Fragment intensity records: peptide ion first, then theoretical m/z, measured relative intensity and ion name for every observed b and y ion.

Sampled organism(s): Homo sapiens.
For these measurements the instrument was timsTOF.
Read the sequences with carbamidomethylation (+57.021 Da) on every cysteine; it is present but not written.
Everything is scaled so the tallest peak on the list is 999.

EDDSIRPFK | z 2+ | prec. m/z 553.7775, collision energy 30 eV
360.104	209	b3
391.234	267	y3
447.136	98	b4
547.335	999	y4
660.419	388	y5
716.321	415	b6
747.451	142	y6
813.374	162	b7
862.478	361	y7
960.442	159	b8
977.505	135	y8

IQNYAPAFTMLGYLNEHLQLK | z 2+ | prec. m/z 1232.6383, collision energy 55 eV
356.193	819	b3
388.255	689	y3
519.256	689	b4
590.293	450	b5
638.398	999	y5
881.484	440	y7
905.452	879	b8
994.568	420	y8
1214.653	270	y10
1458.777	290	y12

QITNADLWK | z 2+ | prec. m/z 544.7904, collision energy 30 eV
333.192	999	y2
343.198	250	b3
446.276	274	y3
528.278	128	b5
561.303	343	y4
632.340	427	y5
643.305	260	b6
746.383	253	y6
847.431	361	y7
960.515	114	y8

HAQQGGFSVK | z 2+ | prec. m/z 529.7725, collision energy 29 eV
209.103	616	b2
333.213	578	y3
337.162	377	b3
465.220	352	b4
480.282	496	y4
522.242	591	b5
537.303	295	y5
579.263	760	b6
594.325	471	y6
722.383	195	y7
726.332	829	b7
813.364	540	b8
850.442	999	y8
912.432	572	b9
921.479	628	y9

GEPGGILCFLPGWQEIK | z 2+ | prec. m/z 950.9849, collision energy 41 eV
341.146	226	b4
398.167	337	b5
511.251	999	b6
517.298	278	y4
624.335	309	b7
703.377	216	y5
760.399	121	y6
784.366	359	b8
857.452	600	y7
931.434	167	b9
970.536	294	y8
1044.518	486	b10
1117.604	235	y9
1141.571	216	b11
1277.635	210	y10
1384.672	121	b13
1390.719	238	y11
1512.730	220	b14
1560.824	130	y13